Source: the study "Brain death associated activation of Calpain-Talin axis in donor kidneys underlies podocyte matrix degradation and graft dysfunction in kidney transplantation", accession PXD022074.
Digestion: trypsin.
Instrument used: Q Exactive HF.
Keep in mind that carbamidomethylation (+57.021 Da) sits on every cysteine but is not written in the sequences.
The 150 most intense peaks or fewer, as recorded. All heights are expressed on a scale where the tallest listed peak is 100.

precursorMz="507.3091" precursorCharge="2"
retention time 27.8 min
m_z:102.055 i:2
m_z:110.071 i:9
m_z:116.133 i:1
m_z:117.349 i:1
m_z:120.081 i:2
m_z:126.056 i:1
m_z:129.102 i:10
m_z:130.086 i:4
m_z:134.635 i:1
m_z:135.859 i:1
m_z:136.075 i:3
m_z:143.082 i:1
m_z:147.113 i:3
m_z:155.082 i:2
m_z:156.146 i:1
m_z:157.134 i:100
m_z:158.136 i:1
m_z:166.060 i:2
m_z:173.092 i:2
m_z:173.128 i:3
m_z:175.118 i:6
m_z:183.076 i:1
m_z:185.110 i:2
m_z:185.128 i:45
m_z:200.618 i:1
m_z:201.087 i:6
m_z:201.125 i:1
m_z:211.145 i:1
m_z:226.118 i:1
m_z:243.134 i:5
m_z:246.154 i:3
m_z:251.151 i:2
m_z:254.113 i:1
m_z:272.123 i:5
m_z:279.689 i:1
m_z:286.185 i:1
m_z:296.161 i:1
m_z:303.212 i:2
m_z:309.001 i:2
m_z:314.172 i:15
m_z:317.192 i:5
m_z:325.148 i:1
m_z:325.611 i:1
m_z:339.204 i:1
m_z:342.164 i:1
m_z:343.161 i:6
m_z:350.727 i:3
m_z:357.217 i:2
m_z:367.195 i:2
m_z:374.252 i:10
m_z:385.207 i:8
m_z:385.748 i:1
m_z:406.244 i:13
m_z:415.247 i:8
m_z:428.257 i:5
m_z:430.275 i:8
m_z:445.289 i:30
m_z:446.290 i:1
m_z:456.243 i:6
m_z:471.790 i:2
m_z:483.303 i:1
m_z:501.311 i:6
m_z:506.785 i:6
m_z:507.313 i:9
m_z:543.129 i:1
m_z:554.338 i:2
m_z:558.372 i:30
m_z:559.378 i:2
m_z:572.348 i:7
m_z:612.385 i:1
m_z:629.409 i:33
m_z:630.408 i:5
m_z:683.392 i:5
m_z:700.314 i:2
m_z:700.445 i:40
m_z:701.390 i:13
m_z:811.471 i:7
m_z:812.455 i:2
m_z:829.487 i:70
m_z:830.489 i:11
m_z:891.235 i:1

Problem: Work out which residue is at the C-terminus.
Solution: Residue: lysine (K).

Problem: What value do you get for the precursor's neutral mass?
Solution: Result 1012.604 Da; calc: (m/z − 1.00728) × 2.

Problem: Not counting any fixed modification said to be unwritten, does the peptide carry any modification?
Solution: No, there is none to report.

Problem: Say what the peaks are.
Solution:
102.055  immonium E
129.102  y1-H2O
130.086  y1-NH3
143.082  int(AA)
147.113  y1
157.134  a2
158.136  a2 iso1
173.092  int(EA-CO)
183.076  int(EA-H2O)
185.128  b2
201.087  int(EA)
243.134  int(IE)
254.113  int(EAA-H2O)
272.123  int(EAA)
279.689  y5++
286.185  y2-NH3
296.161  b3-H2O
303.212  y2
314.172  b3
350.727  y7++
367.195  b4-H2O
374.252  y3
385.207  b4
406.244  y8-H2O++
415.247  y8++
428.257  y4-NH3
445.289  y4
446.290  y4 iso1
456.243  b5
471.790  y9++
558.372  y5
559.378  y5 iso1
612.385  y6-NH3
629.409  y6
630.408  y6 iso1
700.445  y7
811.471  y8-H2O
812.455  y8-NH3
829.487  y8
830.489  y8 iso1

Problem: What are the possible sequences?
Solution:
1. AIEAALAARK, 99%

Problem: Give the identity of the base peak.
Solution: Peak at m/z 157.134, assigned a2: the first 2 residues (AI), charge 1+, minus CO.

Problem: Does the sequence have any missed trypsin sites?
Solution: 1 missed, following R9.

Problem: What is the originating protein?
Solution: Delta-1-pyrroline-5-carboxylate dehydrogenase, mitochondrial (ALDH4A1, P30038), residues 105 to 114.

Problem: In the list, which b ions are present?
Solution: b2, b3, b4 and b5.